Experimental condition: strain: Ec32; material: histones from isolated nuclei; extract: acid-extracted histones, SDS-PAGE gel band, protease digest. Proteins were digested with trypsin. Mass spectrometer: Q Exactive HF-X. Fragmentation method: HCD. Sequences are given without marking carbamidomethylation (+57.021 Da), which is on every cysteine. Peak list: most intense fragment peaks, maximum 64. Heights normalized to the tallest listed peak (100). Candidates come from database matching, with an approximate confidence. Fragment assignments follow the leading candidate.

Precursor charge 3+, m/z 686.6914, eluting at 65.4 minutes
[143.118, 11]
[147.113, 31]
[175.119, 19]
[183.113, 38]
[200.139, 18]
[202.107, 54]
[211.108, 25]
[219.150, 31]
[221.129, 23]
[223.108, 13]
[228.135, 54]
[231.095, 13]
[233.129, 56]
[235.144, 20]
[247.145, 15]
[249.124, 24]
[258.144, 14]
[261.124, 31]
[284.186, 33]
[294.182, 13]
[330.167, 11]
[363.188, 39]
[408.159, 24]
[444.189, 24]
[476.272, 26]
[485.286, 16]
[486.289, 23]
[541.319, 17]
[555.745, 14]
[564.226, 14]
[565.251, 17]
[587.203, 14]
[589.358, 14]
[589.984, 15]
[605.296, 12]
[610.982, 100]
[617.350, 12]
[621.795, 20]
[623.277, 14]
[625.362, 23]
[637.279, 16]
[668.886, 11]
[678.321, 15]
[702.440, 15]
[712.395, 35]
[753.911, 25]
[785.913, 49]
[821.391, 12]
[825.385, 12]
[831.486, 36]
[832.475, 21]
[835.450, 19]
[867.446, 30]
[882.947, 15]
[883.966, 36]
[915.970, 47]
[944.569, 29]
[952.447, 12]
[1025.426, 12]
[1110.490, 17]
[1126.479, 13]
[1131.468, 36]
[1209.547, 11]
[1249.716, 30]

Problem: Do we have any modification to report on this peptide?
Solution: Yes. Modification list: oxidation on M5.

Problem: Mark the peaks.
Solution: y16³⁺ (610.982); b2 (228.135); y14²⁺ (785.913); y16²⁺ (915.970); y3 (363.188); y7 (831.486); y16-CH4SO²⁺ (883.966); y13²⁺ (712.395); y1 (147.113); y15²⁺ (867.446); y11 (1249.716); y8 (944.569); y4 (476.272); y14-CH4SO²⁺ (753.911); b2-NH3 (211.108); int(PYM[+15.9949]) (408.159); y11²⁺ (625.362); y15-CH4SO²⁺ (835.450); a2 (200.139); y9²⁺ (541.319); b16-H2O²⁺ (882.947); y6 (702.440); y5 (589.358); y2-H2O (258.144); b11-H2O²⁺ (605.296); y12²⁺ (668.886); int(LSE) (330.167)

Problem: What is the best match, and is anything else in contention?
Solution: INPYM[+15.9949]SSPAHIELILSEK
P(correct): 99%
Runners-up: none in contention